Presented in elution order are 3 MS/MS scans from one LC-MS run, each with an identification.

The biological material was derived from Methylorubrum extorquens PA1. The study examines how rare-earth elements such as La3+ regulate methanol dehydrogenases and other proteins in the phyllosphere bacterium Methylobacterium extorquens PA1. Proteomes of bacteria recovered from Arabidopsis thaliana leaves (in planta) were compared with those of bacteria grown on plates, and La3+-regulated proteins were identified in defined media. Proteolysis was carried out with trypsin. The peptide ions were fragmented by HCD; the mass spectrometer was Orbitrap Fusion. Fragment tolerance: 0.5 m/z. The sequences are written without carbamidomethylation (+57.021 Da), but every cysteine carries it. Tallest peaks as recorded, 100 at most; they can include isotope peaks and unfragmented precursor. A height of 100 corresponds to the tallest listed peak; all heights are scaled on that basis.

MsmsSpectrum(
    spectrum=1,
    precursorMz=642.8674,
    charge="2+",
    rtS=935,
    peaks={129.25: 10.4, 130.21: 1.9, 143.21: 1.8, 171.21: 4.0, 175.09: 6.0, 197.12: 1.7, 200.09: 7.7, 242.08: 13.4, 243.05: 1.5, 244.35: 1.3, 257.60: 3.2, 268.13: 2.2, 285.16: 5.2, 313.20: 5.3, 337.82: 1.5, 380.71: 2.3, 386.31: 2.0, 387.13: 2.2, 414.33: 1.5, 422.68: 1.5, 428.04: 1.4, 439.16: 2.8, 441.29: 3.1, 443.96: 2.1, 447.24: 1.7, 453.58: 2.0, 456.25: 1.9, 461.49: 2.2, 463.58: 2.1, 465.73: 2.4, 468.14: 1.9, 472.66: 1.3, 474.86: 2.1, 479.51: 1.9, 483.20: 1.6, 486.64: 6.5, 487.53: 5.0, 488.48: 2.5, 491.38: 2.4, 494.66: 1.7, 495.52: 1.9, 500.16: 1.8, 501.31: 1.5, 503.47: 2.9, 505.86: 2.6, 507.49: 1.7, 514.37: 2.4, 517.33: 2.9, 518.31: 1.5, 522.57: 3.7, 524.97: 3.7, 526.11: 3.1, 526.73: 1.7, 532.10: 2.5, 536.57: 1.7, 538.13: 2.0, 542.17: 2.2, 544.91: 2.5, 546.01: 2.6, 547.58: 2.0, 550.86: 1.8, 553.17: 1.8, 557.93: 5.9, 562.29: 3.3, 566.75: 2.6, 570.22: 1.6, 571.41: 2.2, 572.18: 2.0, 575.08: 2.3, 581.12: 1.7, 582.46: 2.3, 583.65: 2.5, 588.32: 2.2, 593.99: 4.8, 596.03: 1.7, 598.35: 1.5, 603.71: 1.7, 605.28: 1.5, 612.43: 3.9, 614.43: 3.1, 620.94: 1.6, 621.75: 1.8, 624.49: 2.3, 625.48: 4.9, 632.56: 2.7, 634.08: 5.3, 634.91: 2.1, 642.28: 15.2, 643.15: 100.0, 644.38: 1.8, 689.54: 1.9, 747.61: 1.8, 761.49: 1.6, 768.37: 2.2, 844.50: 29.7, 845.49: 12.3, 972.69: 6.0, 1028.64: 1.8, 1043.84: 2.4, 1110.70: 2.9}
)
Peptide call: GLAAKPDDTIKR [99%]
Modifications: none
Bond coverage: 7 of 11
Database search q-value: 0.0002
Precursor neutral mass: 1283.720 Da
Explained peaks:
  175.09 y1
  517.33 y4
  632.56 y5
  844.50 y7
  972.69 y8
  1043.84 y9
  522.57 y9^2
  557.93 y10^2
  171.21 b2
  242.08 b3
  313.20 b4
  441.29 b5
  768.37 b8
  1110.70 b11
  143.21 a2
  634.08 prec-H2O^2
  845.49 y7 M+1

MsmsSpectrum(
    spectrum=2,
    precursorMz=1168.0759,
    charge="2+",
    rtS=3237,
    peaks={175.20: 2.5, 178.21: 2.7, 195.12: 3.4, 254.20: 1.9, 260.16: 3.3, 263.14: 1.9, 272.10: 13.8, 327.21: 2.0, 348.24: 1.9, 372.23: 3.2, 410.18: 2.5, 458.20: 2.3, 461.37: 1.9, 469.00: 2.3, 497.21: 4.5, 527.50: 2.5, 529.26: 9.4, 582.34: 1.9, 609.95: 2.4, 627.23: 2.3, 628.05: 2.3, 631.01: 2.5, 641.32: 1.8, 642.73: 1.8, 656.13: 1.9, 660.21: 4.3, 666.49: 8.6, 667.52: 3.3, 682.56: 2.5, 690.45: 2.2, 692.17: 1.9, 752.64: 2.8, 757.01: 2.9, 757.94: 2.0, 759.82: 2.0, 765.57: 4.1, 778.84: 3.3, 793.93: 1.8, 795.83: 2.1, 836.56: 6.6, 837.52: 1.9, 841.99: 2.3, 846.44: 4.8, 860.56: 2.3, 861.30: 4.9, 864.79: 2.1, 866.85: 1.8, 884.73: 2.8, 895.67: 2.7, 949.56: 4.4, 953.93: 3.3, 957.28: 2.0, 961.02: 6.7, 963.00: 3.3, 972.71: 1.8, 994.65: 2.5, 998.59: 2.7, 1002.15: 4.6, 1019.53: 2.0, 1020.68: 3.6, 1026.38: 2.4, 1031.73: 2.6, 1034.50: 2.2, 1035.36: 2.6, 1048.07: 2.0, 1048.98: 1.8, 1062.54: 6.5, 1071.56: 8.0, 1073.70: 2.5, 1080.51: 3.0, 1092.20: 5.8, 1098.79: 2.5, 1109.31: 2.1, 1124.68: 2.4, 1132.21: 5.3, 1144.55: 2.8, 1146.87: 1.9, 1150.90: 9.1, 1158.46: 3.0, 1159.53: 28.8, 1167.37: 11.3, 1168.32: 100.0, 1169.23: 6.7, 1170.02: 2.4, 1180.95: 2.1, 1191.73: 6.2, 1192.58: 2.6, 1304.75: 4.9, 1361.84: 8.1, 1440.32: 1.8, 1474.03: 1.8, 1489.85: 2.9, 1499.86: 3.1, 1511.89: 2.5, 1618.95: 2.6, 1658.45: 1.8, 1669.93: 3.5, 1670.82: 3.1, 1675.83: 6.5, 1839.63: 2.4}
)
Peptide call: GHTNSYGEQGIELLAVHAGEPR [99%]
Modifications: none
Bond coverage: 19 of 21
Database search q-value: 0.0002
Precursor neutral mass: 2334.137 Da
Explained peaks:
  175.20 y1
  272.10 y2
  458.20 y4
  529.26 y5
  666.49 y6
  765.57 y7
  836.56 y8
  949.56 y9
  1062.54 y10
  1191.73 y11
  1304.75 y12
  1361.84 y13
  1489.85 y14
  1618.95 y15
  1675.83 y16
  1020.68 y19^2
  195.12 b2
  410.18 b4
  497.21 b5
  660.21 b6
  846.44 b8
  1144.55 b11
  1499.86 b14
  1669.93 b16
  254.20 y2-H2O
  957.28 b9-NH3
  1159.53 prec-H2O^2
  667.52 y6 M+1
  837.52 y8 M+1
  1192.58 y11 M+1
  1670.82 b16 M+1

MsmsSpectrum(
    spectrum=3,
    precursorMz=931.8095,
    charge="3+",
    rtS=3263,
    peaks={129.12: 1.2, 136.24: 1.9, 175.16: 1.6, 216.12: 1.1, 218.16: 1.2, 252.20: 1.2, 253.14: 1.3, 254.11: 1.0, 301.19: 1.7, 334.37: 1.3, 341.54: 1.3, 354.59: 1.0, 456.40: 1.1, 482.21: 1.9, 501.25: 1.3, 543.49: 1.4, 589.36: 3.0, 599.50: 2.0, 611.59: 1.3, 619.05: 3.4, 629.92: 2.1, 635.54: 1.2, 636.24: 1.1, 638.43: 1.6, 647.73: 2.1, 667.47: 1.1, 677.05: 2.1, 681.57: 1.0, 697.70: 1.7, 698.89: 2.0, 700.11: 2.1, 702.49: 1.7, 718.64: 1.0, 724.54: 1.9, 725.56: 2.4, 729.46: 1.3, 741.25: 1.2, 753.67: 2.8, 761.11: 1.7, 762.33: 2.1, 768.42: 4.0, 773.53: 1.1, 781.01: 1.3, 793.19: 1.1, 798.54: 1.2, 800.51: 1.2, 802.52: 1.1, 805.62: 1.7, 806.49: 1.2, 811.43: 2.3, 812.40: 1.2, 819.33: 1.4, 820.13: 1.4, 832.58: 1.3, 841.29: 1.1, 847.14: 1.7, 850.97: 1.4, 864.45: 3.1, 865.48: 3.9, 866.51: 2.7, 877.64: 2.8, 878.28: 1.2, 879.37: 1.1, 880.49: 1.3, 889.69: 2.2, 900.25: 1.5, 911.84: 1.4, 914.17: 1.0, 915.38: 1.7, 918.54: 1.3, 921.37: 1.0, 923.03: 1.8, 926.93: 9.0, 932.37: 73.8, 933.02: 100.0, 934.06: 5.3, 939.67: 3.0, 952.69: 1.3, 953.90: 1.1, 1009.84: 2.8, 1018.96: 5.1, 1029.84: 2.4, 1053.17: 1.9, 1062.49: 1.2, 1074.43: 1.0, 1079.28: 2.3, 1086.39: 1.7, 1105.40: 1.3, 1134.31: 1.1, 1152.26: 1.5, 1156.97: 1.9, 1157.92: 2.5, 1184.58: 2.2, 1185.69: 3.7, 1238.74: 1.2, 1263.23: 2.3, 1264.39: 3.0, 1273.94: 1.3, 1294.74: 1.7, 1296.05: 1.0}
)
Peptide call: LRPDQAAYIGVSQTGPFKPEHYRY [99%]
Modifications: none
Bond coverage: 9 of 23
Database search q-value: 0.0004
Precursor neutral mass: 2792.407 Da
Explained peaks:
  501.25 y3
  638.43 y4
  864.45 y6
  619.05 y9^2
  805.62 y13^2
  589.36 y15^3
  482.21 b4
  915.38 b8
  543.49 b10^2
  1184.58 b11
  252.20 b2-H2O
  253.14 b2-NH3